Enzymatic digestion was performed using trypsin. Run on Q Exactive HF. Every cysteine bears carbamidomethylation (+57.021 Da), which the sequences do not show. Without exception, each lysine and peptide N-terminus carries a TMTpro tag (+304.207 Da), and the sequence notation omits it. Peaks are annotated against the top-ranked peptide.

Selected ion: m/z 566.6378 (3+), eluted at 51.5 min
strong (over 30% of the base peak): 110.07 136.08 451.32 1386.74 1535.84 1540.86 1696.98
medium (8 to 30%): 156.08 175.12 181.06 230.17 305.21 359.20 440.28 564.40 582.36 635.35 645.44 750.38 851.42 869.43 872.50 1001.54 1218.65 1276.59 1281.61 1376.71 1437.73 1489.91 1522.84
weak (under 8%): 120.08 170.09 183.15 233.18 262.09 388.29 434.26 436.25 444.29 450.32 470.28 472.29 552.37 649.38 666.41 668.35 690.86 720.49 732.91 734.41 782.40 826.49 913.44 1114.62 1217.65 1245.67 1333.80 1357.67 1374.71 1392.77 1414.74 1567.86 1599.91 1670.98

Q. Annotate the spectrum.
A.
451.32  y1 +K
552.37  y2 +T
666.41  y3 +N
434.26  b1 +E
668.35  b3 +FS
782.40  b5 +GG
869.43  b6 +S
649.38  y3-NH3
851.42  b6-H2O
120.08  F immonium
136.08  Y immonium
305.21  intact tag

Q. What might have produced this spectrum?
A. {"EFSGGSYNTK": 0.99}

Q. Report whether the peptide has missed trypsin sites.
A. Zero missed sites.

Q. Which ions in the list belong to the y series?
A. y1, y2 and y3.

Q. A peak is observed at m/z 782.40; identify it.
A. The m/z 782.40 peak is b5, meaning the first 5 residues (EFSGG), charge 1+.

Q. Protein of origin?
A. Serine/threonine-protein kinase MRCK alpha (Cdc42bpa, O54874), residues 1649 to 1658.